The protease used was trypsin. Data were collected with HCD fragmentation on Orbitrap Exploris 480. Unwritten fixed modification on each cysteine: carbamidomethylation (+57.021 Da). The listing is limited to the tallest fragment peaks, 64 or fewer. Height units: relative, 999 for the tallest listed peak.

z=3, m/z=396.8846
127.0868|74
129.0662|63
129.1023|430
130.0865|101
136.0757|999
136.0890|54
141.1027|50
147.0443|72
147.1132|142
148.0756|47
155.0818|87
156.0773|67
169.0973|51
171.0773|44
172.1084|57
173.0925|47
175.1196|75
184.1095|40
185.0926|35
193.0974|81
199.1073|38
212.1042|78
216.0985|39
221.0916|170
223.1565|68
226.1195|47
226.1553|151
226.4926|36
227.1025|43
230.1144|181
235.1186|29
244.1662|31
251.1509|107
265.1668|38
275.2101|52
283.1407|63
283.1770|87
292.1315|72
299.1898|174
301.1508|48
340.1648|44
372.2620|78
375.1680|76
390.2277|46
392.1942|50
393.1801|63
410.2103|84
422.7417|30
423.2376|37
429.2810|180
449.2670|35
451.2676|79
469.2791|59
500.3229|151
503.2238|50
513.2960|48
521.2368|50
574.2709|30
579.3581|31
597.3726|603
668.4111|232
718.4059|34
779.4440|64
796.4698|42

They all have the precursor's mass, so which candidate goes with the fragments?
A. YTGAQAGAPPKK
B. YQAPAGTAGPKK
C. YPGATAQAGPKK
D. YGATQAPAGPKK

Chosen: D (YGATQAPAGPKK). A count of matched b and y ions gives 10 for A, 8 for B, 6 for C and 15 for D.

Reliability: 99%
Assigned peaks: 127.0868 int GP-CO, 129.0662 int GA, 129.1023 y1-H2O, 130.0865 y1-NH3, 136.0757 imm Y, 141.1027 int AP-CO, 147.1132 y1, 155.0818 int GP, 169.0973 int AP, 173.0925 int AT, 193.0974 a2, 212.1042 int TQ-H2O, 221.0916 b2, 226.1195 int PAG, 226.1553 int PK, 230.1144 int TQ, 275.2101 y2, 283.1407 int ATQ-H2O, 283.1770 int GPK, 292.1315 b3, 299.1898 y6^2, 301.1508 int ATQ, 372.2620 y3, 375.1680 b4-H2O, 390.2277 y8-NH3^2, 393.1801 b4, 429.2810 y4, 449.2670 y9^2, 451.2676 int PAGPK, 500.3229 y5, 503.2238 b5-H2O, 513.2960 y11^2, 521.2368 b5, 574.2709 b6-H2O, 597.3726 y6, 668.4111 y7, 779.4440 y8-NH3, 796.4698 y8